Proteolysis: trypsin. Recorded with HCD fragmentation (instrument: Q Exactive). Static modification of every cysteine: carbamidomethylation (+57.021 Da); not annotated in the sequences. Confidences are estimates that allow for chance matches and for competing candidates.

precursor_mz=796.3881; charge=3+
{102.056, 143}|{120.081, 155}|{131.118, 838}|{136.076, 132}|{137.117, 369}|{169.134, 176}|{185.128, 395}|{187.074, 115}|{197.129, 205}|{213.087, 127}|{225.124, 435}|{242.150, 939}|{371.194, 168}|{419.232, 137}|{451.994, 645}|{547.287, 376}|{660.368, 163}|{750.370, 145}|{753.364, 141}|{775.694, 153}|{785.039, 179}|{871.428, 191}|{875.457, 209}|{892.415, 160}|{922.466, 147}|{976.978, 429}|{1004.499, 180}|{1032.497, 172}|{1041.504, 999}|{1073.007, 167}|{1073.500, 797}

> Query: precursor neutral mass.
2386.142 Da [(m/z − 1.00728) × 3].

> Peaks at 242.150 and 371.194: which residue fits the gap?
Subtraction gives 129.044, which matches the residue mass of glutamate (E) (129.043).

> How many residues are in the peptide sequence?
19 residues in total.

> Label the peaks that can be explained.
y1 185.128; y3 419.232; y4 547.287; y5 660.368; y7 875.457; y8 1004.499; y12 2+ 750.370; y17 2+ 1073.500; b2 242.150; b3 371.194; y17-CH4SO 2+ 1041.504; b2-NH3 225.124; imm E 102.056; imm F 120.081

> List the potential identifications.
LQEEM[+15.9949]LQR[+10.0083]EEAENTLQSFR[+10.0083], near certain, 99%

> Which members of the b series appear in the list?
b2 and b3.